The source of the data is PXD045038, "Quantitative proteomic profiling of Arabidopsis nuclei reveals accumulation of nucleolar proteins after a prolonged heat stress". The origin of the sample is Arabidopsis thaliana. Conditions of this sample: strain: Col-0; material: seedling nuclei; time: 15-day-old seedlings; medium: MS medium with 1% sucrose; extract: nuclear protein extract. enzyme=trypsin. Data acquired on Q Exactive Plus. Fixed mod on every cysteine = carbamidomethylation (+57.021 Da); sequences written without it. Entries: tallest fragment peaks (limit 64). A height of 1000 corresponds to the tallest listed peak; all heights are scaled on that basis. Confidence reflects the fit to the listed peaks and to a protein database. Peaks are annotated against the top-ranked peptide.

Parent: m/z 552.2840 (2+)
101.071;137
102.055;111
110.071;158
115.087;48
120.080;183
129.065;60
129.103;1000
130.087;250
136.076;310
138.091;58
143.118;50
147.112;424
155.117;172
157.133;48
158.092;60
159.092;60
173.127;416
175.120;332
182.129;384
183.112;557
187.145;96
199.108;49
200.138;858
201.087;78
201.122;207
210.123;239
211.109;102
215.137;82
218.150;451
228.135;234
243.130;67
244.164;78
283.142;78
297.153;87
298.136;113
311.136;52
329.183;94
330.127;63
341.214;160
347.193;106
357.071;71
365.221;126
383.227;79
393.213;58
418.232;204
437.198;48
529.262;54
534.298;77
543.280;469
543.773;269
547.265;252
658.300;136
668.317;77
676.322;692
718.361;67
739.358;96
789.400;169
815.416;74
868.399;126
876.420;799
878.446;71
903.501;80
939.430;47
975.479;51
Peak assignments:
147.112,y_1+
218.150,y_2+
347.193,y_3+
418.232,y_4+
547.265,y_5+
676.322,y_6+
789.400,y_7+
876.420,y_8+
228.135,b_2+
129.103,y_1-H2O+
130.087,y_1-NH3+
201.122,y_2-NH3+
329.183,y_3-H2O+
529.262,y_5-H2O+
658.300,y_6-H2O+
210.123,b_2-H2O+
211.109,b_2-NH3+
297.153,b_3-H2O+
298.136,b_3-NH3+
668.317,b_6-H2O+
739.358,b_7-H2O+
868.399,b_8-H2O+
939.430,b_9-H2O+
101.071,a_1+
200.138,a_2+
543.280,p-H2O++
543.773,p-NH3++
201.087,internal-EA
102.055,Imm-E
Likeliest peptide: QVSIEEAEAK [99%]
PTMs: none; Calculated monoisotopic mass: 1102.5506 Da; Matched intensity: 64%; Bond coverage: 8 of 9; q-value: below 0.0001; Protein match: Ras-related protein RABH1b (RABH1B, O80501); Position in protein: 131-140; Species: Arabidopsis thaliana; Precursor neutral mass: 1102.553 Da; Order not fixed by the main ion series: Q1-V2